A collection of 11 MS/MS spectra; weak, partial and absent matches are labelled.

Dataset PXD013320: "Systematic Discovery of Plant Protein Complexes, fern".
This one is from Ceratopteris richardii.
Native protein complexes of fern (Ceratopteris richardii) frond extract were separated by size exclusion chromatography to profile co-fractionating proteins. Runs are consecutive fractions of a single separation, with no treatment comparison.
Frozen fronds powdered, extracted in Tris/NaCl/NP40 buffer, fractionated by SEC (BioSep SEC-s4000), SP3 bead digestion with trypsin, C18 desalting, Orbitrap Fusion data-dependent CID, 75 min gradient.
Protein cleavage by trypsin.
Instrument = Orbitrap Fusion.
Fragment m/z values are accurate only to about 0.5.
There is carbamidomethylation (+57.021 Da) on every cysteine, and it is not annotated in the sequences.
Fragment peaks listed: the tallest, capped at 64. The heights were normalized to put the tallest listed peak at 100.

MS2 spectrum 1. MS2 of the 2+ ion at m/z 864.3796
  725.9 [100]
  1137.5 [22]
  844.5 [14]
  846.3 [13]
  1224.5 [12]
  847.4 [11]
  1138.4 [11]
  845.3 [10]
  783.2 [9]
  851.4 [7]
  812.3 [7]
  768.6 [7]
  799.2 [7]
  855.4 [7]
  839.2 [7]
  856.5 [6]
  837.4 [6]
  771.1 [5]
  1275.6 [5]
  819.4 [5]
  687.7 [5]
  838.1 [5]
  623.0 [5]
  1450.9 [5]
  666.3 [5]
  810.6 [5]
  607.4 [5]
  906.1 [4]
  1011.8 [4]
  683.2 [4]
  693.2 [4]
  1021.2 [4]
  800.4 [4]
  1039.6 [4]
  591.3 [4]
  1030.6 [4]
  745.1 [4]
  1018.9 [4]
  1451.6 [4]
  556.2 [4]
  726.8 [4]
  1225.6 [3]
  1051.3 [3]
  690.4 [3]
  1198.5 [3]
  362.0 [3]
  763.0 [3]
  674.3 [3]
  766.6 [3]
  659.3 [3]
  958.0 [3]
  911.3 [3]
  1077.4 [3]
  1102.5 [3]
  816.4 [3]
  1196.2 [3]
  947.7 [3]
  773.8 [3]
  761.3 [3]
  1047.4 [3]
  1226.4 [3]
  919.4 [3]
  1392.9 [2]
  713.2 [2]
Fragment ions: 683.2: y7; 1137.5: y11; 1224.5: y12; 725.9: y14 2+; 783.2: y15 2+; 591.3: b5; 666.3: y7-NH3; 1138.4: y11 isotope; 1225.6: y12 isotope
Matches:
1. YNPESPEEVANAAEAH: favoured, 65%
2. something unlisted: outside chance, 35%

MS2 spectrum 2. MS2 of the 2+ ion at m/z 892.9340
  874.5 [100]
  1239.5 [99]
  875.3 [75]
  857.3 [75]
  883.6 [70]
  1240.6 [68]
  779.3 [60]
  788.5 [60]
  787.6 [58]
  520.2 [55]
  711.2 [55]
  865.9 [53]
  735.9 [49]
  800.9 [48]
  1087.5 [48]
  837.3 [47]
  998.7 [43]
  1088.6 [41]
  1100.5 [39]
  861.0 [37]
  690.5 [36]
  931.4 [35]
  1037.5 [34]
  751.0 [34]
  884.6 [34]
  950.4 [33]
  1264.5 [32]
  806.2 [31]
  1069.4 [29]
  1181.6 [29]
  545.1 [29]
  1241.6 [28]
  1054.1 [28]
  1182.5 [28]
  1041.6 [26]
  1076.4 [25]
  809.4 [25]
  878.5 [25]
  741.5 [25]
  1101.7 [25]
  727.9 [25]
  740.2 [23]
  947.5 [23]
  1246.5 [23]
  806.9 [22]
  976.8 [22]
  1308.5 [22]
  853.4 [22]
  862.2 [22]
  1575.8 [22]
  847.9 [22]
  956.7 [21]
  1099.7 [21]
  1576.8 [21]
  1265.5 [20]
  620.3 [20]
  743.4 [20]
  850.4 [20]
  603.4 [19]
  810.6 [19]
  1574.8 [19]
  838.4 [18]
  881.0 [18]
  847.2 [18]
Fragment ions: 520.2: y6; 690.5: y8; 837.3: y9; 950.4: y10; 1037.5: y11; 1181.6: y13; 603.4: b6; 947.5: b10; 1264.5: b13; 1076.4: b11-H2O; 1246.5: b13-H2O; 883.6: precursor-H2O 2+; 838.4: y9 isotope; 1265.5: b13 isotope
Matches:
1. AIMTDAGSSLM[Oxidation]GIGTASGK with an M+1 precursor: probable, 90%
Explained intensity: 20% | Bond coverage: 6 of 18

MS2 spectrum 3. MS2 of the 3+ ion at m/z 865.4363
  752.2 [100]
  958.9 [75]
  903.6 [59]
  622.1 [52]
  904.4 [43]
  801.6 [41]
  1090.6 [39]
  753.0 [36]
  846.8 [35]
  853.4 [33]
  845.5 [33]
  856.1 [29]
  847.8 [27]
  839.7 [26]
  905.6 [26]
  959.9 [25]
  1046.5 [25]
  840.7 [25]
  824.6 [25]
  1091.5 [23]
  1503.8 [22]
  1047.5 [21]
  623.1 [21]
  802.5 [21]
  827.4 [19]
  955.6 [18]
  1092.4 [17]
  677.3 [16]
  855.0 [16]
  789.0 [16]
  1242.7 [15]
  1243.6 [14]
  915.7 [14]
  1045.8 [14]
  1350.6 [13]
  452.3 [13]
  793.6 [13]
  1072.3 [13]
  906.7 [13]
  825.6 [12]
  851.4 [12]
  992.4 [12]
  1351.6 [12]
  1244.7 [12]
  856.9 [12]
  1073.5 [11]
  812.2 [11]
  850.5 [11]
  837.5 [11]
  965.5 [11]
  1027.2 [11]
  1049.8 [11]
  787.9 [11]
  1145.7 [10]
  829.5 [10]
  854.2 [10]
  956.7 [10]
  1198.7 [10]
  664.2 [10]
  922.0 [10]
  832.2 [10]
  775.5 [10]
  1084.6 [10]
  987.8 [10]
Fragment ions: 903.6: y8; 452.3: y8 2+; 1145.7: y10; 1242.7: y11; 752.2: y13 2+; 801.6: y14 2+; 958.9: y17 2+; 677.3: b7; 1090.6: b11; 1350.6: b13; 789.0: b15 2+; 845.5: b16 2+; 622.1: y11 2+ or y5; 904.4: y8 isotope; 1091.5: b11 isotope; 1243.6: y11 isotope; 1351.6: b13 isotope
Matches:
1. SSSSDNVSVQVPYPELPALPNTYK with an M+2 precursor: probable, 85%
2. something unlisted: outside chance, 15%
Explained intensity: 42% | Bond coverage: 7 of 23

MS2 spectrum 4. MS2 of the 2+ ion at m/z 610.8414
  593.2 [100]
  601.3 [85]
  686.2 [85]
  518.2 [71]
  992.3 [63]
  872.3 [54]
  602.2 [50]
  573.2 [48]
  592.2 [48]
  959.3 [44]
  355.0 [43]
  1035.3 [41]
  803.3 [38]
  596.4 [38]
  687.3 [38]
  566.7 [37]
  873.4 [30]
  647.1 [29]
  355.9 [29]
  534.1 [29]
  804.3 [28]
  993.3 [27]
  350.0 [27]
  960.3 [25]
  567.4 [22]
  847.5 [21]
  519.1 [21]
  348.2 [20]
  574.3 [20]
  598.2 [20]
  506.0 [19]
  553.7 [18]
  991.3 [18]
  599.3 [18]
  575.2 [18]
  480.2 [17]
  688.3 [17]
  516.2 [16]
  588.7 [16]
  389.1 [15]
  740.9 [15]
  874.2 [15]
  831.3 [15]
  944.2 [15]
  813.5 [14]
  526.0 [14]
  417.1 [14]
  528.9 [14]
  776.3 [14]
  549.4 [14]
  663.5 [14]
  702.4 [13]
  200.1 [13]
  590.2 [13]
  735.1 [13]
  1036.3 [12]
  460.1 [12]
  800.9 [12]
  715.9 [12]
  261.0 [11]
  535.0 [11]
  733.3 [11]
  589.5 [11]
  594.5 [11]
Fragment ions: 389.1: y3; 460.1: y4; 573.2: y5; 686.2: y6; 872.3: y7; 1035.3: y8; 518.2: y8 2+; 566.7: y9 2+; 534.1: b4; 647.1: b5; 831.3: b7; 944.2: b8; 506.0: a4; 601.3: precursor-H2O 2+; 535.0: b4 isotope; 574.3: y5 isotope; 687.3: y6 isotope; 873.4: y7 isotope; 1036.3: y8 isotope
Matches:
1. SPYWIIALEK with an M+1 precursor: secure, 99%
Explained intensity: 39% | Bond coverage: 8 of 9

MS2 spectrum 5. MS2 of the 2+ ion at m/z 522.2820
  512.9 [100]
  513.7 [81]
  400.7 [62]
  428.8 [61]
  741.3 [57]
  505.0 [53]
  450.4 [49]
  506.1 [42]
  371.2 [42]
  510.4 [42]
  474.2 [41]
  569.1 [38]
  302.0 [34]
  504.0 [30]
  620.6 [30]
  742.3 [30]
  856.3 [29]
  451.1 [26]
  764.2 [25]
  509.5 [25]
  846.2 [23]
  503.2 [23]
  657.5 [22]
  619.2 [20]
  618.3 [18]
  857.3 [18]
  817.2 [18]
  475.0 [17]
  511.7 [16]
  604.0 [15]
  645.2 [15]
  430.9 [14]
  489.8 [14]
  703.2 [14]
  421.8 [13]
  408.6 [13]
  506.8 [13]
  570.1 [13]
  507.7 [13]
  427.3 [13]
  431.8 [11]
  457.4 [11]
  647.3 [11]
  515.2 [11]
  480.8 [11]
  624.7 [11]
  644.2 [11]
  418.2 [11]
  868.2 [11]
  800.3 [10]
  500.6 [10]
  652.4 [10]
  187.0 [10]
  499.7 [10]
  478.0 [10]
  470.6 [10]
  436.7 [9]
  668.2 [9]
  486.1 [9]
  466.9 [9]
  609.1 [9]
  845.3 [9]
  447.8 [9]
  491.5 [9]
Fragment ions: 474.2: y4; 644.2: y6; 741.3: y7; 371.2: y7 2+; 856.3: y8; 428.8: y8 2+; 187.0: b2; 302.0: b3; 569.1: b6; 868.2: b9; 512.9: precursor-H2O 2+; 475.0: y4 isotope; 570.1: b6 isotope; 742.3: y7 isotope; 857.3: y8 isotope
Matches:
1. GEDPGISLVR with an M+1 precursor: probable, 95%
Explained intensity: 35% | Bond coverage: 5 of 9

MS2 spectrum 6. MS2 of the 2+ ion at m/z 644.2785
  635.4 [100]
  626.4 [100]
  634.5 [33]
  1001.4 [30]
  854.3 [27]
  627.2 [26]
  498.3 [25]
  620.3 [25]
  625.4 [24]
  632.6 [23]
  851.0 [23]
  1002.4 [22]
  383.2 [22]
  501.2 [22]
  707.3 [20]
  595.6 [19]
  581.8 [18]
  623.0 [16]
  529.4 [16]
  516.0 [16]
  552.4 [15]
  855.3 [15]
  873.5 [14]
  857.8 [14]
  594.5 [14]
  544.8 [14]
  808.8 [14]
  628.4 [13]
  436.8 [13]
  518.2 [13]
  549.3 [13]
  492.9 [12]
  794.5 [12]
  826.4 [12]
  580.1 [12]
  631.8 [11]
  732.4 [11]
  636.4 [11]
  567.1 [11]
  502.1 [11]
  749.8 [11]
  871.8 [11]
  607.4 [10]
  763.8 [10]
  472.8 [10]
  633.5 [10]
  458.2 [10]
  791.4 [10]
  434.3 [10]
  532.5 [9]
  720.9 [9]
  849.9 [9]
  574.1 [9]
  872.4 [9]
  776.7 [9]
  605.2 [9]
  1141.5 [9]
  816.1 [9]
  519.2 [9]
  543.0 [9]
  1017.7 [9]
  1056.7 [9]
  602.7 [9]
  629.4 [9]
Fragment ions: 620.3: y6; 707.3: y7; 854.3: y8; 1001.4: y9; 580.1: b4; 634.5: precursor-H2O 2+; 855.3: y8 isotope; 1002.4: y9 isotope
Matches:
1. VWM[Oxidation]FSGDTDGR with an M+1 precursor: secure, 99%
Explained intensity: 17% | Bond coverage: 4 of 10

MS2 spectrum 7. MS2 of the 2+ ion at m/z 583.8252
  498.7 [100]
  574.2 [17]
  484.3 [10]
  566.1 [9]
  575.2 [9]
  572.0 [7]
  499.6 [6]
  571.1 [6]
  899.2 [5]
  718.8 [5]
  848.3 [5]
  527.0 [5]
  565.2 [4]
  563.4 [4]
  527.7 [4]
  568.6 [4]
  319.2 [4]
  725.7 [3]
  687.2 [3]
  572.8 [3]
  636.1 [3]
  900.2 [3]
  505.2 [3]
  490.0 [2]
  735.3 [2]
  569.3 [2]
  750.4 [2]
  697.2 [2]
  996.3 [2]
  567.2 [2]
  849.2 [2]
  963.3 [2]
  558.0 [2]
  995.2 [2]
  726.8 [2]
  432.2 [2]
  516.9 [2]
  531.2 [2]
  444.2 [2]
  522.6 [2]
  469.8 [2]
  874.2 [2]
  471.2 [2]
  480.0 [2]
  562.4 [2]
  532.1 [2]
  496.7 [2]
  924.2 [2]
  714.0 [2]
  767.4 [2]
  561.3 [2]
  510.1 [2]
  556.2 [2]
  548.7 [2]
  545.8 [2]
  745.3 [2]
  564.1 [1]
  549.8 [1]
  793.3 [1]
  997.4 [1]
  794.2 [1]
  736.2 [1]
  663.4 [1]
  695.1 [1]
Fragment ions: 319.2: y3; 687.2: y7; 899.2: y9; 996.3: y10; 498.7: y10 2+; 636.1: b7; 735.3: b8; 848.3: b9; 963.3: b10; 736.2: b8 isotope; 849.2: b9 isotope; 900.2: y9 isotope; 997.4: y10 isotope
Matches:
1. LGPPDGVVIN[Deamidated]GK: probable, 95%
Explained intensity: 45% | Bond coverage: 7 of 11

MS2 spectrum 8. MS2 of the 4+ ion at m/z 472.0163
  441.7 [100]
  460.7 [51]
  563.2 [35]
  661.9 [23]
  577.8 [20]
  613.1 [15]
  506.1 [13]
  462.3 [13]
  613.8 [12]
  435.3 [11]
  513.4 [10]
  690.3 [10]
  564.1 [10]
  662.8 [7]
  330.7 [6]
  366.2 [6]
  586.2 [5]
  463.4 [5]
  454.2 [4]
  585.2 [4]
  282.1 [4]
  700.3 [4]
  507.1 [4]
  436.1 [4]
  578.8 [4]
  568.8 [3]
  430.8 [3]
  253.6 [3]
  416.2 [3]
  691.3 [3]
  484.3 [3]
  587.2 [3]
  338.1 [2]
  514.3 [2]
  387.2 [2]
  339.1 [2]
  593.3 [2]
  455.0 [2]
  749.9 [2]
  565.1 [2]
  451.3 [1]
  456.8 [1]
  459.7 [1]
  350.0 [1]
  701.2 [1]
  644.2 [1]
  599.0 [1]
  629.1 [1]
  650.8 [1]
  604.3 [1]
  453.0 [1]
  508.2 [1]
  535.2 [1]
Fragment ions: 387.2: y3; 513.4: y9 2+; 577.8: y10 2+; 613.1: y11 2+; 661.9: y12 2+; 441.7: y12 3+; 690.3: y13 2+; 460.7: y13 3+; 435.3: b4; 506.1: b5; 253.6: b5 2+; 563.2: b6; 366.2: b8 2+; 430.8: b9 2+; 700.3: b14 2+; 436.1: b4 isotope; 507.1: b5 isotope; 564.1: b6 isotope
Matches:
1. HIALAGPAEGHPTFVLVR: secure, 99%
Explained intensity: 75% | Bond coverage: 8 of 17

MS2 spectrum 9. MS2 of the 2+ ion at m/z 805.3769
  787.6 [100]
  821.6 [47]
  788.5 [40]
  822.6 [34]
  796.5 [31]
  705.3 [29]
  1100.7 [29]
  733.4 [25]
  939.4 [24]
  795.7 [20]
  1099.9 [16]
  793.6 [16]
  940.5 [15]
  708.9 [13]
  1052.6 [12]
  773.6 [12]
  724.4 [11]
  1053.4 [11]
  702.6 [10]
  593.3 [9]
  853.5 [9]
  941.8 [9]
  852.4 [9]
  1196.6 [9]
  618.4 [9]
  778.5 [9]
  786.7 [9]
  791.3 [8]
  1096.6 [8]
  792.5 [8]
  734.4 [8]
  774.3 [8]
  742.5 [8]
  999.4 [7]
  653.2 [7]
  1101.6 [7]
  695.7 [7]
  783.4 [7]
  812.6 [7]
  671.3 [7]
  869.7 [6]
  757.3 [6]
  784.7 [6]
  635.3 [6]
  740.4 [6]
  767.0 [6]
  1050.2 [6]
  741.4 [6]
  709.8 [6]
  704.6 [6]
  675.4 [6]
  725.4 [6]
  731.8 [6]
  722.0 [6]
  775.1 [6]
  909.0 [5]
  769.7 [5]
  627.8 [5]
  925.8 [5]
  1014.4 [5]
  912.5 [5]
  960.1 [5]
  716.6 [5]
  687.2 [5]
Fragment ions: 618.4: y5; 705.3: y6; 852.4: y7; 939.4: y8; 1052.6: y9; 1196.6: y11; 733.4: y14 2+; 671.3: b8; 740.4: b9-H2O; 796.5: precursor-H2O 2+; 940.5: y8 isotope
Matches:
1. SGGPN[Deamidated]GSISFSSELNR: probable, 95%
Explained intensity: 22% | Bond coverage: 7 of 15

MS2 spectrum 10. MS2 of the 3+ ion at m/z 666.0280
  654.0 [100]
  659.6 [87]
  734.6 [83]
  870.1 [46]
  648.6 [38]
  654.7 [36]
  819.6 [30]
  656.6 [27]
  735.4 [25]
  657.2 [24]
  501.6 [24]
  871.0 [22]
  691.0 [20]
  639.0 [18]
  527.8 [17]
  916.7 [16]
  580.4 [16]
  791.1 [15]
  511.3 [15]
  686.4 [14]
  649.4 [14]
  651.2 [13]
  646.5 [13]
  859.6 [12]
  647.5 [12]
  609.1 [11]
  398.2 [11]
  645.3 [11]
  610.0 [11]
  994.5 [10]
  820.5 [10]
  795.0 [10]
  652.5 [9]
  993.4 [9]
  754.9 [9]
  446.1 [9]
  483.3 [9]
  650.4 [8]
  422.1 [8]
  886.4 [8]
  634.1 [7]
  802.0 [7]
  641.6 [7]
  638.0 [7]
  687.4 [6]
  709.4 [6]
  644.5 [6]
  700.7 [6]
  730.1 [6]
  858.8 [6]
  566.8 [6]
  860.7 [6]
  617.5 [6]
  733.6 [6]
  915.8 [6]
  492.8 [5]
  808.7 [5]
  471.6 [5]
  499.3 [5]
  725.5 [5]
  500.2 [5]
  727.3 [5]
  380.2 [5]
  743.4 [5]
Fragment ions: 686.4: y7; 691.0: y12 2+; 734.6: y13 2+; 791.1: y14 2+; 819.6: y15 2+; 870.1: y16 2+; 398.2: b4-NH3; 511.3: b5-NH3; 646.5: b11-H2O 2+; 659.6: precursor-H2O 3+; 687.4: y7 isotope
Matches:
1. QQTGLSYYIVRPGGLTNK with an M+1 precursor: secure, 99%
Explained intensity: 33% | Bond coverage: 6 of 17

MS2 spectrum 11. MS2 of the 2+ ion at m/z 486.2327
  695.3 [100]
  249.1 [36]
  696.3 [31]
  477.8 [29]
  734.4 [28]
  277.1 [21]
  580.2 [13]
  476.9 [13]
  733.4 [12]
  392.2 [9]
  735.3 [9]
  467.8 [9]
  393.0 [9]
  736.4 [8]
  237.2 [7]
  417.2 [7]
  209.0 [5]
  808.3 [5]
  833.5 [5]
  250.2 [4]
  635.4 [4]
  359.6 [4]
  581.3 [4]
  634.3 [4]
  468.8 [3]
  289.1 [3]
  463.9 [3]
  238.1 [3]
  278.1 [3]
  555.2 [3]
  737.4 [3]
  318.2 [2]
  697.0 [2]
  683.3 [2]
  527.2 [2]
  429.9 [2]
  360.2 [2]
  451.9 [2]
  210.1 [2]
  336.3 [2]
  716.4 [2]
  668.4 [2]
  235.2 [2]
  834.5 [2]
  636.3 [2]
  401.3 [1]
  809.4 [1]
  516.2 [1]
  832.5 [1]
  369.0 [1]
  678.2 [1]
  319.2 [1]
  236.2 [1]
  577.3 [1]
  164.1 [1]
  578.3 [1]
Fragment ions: 289.1: y2; 417.2: y3; 580.2: y4; 695.3: y5; 808.3: y6; 277.1: b2; 392.2: b3; 555.2: b4; 683.3: b5; 249.1: a2; 527.2: a4; 581.3: y4 isotope; 696.3: y5 isotope; 809.4: y6 isotope
Matches:
1. YLDYQNR: secure, 99%
Explained intensity: 54% | Bond coverage: 5 of 6 | Specificity: one end was not made by the enzyme